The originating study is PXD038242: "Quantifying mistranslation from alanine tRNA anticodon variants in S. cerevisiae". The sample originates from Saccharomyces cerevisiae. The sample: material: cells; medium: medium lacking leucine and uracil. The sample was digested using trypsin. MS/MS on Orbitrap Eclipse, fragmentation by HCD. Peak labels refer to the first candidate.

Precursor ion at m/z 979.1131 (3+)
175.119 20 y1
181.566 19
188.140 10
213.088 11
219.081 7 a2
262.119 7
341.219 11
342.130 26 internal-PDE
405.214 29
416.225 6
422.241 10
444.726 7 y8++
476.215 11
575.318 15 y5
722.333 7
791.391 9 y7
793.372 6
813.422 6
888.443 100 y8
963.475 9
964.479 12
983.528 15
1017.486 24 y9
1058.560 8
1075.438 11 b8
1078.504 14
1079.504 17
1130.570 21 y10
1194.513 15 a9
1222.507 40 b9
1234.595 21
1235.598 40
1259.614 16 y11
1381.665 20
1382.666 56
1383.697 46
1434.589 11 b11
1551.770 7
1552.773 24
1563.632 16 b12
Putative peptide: DMEK[Acetyl]EDREFPDEIELEPSESAIER [fairly high, 90%]
Precursor mass error: +3.3 ppm | Matched intensity: 44% | Bond coverage: 11 of 23 | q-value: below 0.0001 | Protein: Ribosome biogenesis protein TSR1 (TSR1, Q07381) | Protein positions: 474-497 | Protein's organism: Saccharomyces cerevisiae | Observed mass: 2934.317 Da | Residues whose order the peaks leave open: D1-E8, P10-D11, S18-E19, S20-E23